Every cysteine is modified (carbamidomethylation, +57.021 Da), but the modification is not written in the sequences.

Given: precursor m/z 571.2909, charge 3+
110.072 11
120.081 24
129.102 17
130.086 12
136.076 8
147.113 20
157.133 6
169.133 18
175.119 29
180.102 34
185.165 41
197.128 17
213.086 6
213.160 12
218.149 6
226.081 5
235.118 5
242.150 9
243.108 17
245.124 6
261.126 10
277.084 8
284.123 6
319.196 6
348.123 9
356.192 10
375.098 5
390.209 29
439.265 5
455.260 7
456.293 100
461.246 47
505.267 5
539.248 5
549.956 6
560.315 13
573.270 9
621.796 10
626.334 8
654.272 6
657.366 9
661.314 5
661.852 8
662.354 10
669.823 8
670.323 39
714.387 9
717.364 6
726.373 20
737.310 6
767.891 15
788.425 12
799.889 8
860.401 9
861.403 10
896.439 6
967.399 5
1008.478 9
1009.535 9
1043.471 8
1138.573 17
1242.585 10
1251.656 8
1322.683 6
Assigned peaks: 726.37 [y12++] | 147.11 [y1] | 1138.57 [y9] | 197.13 [b2-CH4SO] | 129.10 [y1-H2O] | 767.89 [y13-CH4SO++] | 130.09 [y1-NH3] | 662.35 [y11++ M+1] | 261.13 [b2] | 1009.54 [y8] | 661.85 [y11++] | 1251.66 [y10] | 626.33 [y10++] | 136.08 [immonium Y] | 799.89 [y13++] | 549.96 [prec-CH4SO+++] | 218.15 [y2] | 717.36 [y12-H2O++] | 319.20 [y3] | 896.44 [y7] | 1322.68 [y11] | 505.27 [y8++]
Potential peptides:
#1 IM(ox)EAIELYREETAK	high
Modified residues: oxidation on M2; Elemental formula: C74H122N18O26S; Monoisotopic mass: 1710.8498 Da; Precursor mass error: +0.6 ppm; Explained intensity: 26%; Backbone bonds with an ion: 10 of 13; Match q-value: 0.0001; Source protein: WD repeat-containing protein 3 (WDR3, Q9UNX4); Species: Homo sapiens; Measured neutral mass: 1710.851 Da

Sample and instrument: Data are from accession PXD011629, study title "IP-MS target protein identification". The protease here was trypsin. Dissociation method: HCD.